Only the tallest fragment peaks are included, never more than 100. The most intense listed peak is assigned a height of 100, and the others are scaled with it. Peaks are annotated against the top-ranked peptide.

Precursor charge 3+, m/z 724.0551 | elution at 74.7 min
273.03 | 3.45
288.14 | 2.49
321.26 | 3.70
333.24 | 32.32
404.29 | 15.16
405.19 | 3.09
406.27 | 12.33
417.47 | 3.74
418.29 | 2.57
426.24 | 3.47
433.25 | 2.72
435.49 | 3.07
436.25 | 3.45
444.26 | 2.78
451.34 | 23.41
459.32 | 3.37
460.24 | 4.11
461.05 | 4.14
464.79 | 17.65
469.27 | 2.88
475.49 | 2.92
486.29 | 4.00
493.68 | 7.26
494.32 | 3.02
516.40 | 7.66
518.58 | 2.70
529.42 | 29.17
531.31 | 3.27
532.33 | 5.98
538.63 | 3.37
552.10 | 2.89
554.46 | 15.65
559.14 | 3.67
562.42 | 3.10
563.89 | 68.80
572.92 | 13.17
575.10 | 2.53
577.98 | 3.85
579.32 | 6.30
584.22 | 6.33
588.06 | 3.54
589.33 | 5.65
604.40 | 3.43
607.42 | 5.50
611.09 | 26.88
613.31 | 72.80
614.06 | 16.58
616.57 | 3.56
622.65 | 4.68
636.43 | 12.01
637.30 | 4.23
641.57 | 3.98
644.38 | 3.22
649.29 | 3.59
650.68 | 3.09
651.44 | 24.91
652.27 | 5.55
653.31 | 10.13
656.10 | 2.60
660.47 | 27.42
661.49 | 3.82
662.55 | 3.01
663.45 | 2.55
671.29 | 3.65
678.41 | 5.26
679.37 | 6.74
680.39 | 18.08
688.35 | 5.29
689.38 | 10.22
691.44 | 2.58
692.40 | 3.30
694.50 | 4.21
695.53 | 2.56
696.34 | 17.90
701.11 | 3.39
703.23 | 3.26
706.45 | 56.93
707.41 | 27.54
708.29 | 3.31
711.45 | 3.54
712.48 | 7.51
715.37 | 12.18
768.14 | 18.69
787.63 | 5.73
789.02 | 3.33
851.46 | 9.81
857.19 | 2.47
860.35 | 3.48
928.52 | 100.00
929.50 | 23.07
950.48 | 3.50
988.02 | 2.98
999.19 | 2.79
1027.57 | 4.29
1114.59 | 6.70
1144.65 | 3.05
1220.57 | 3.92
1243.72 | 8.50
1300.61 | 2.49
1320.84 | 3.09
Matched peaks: y1 +K[TMTpro] = 451.34; y2 +Q = 579.32; y3 +G = 636.43; y5 +QS = 851.46; y6 +V = 950.48; y7^2+ +I = 532.33; b3 +[TMTpro]-C[Methylthio]PQ = 679.37; b7^2+ = 554.46; b8 +I = 1220.57; b8^2+ = 611.09; b9^2+ +V = 660.47; b11^2+ +QS = 768.14; y4-NH3 = 706.45; b10-H2O^2+ = 715.37; b9-H2O^2+ or a3 = 651.44; y3 isotope = 637.30; y4-NH3 isotope = 707.41
Top candidate: [TMTpro]-C[Methylthio]PQVEEAIVQSGQK[TMTpro] - fairly high
Mods: a TMTpro tag on the N-terminus, methylthio (MMTS) blocking on C1 and a TMTpro tag on K14
Elemental formula: C80[13C]14H158N20[15N]4O29S2
Precursor error: +0.7 ppm
Intensity explained: 29%
Bonds covered: 7 of 13
Neutral mass: 2169.143 Da
Order not shown by the fragments: C1-Q3, V4-A7, Q10-S11

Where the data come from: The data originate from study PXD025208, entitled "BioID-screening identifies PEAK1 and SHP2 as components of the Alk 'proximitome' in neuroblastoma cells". Species of origin: Homo sapiens. Protease: trypsin. Acquisition: CID on Orbitrap Fusion Lumos. Low-resolution MS/MS; allow 0.5 m/z on fragment masses.